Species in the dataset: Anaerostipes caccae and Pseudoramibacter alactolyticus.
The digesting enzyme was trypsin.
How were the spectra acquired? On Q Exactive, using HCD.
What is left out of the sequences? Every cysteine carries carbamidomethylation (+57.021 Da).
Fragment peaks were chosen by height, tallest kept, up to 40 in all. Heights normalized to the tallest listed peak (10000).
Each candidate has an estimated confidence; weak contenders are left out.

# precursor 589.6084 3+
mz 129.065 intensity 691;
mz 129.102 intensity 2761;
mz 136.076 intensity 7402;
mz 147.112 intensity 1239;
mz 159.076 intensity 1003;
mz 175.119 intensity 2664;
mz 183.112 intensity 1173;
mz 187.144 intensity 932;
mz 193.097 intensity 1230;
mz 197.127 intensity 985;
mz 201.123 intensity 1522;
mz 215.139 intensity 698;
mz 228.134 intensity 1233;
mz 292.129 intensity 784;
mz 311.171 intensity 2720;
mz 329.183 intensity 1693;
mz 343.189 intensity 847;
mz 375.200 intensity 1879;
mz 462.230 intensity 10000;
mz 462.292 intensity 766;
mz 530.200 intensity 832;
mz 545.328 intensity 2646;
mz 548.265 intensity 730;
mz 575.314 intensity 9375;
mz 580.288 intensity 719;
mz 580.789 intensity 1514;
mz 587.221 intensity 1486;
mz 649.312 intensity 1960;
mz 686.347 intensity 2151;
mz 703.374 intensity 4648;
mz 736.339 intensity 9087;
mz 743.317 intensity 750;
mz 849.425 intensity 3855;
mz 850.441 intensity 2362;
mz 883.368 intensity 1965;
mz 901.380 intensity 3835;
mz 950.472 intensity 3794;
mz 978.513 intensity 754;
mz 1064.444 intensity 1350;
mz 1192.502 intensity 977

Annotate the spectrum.
y1 (175.119), y3 (375.200), y4 (462.230), y5 (575.314), y6 (703.374), b4 (530.200), b5 (587.221), b7 (743.317), b9 (901.380), b10 (1064.444), b11 (1192.502), y6-NH3 (686.347), y6-H2O++ (343.189), b9-H2O (883.368), internal GT (159.076), internal IS-H2O (183.112), internal IS (201.123), internal YQ (292.129), internal QIS-H2O (311.171), internal QIS (329.183), Imm-Y (136.076)

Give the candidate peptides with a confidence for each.
NDYHGVGTGYQISAER
How sure: 99%

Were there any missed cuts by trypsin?
None were missed.

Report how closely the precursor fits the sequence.
The error is +0.8 ppm relative to the theoretical m/z of 589.6079.

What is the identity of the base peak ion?
At m/z 462.230 the ion is y4, which denotes the last 4 residues (SAER), charge 1+.